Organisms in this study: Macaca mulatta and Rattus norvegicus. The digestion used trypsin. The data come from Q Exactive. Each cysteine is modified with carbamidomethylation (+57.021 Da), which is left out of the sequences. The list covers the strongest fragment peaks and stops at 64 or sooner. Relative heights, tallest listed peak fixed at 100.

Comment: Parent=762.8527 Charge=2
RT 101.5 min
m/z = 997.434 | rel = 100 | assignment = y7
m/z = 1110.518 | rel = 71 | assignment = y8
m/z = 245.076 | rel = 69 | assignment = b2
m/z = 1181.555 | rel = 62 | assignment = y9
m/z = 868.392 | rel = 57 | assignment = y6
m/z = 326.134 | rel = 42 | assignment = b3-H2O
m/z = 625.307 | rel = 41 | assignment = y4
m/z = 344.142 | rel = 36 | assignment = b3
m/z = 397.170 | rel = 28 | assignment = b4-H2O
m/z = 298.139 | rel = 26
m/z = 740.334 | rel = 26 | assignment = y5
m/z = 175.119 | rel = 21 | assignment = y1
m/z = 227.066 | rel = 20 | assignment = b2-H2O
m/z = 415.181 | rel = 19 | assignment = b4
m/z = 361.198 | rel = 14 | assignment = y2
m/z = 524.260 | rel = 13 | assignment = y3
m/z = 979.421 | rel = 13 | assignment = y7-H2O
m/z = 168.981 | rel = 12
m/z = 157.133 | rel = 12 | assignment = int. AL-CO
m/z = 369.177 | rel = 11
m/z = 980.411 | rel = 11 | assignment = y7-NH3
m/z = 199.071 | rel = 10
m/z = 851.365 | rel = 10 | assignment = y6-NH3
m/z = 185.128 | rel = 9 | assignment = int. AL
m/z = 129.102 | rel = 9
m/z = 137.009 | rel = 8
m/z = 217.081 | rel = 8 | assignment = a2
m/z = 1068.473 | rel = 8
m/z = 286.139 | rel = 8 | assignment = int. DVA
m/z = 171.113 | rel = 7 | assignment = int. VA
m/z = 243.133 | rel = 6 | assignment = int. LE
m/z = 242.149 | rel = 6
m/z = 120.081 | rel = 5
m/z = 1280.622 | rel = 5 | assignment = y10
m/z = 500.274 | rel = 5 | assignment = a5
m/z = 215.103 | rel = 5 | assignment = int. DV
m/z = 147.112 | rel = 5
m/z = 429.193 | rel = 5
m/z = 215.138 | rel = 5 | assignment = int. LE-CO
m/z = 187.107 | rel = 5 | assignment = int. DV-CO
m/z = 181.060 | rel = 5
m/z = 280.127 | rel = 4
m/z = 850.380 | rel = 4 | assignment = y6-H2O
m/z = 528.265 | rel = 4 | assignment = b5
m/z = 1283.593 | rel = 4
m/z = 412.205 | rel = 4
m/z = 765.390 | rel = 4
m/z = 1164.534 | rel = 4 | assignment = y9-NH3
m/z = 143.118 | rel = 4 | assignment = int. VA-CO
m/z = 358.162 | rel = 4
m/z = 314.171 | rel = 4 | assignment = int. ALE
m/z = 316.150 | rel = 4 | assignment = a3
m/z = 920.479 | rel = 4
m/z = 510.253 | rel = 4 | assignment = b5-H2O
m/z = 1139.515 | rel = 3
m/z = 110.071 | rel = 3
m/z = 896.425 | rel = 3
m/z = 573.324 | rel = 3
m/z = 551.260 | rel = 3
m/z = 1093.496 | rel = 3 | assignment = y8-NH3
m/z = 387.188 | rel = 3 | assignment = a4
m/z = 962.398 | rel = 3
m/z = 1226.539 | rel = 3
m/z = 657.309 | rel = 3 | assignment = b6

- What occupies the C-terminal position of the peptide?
  R, that is, arginine.

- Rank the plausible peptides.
  EDVALEQDTYWR
Match probability: 99%
Close rivals: none in contention
Apparently also in the isolation window: AGLGSAGDMTLSMTGR (2+), giving 242.149 = b3, 551.260 = y5, 765.390 = y7, 896.425 = y8, 1068.473 = y10, 1139.515 = y11, 1226.539 = y12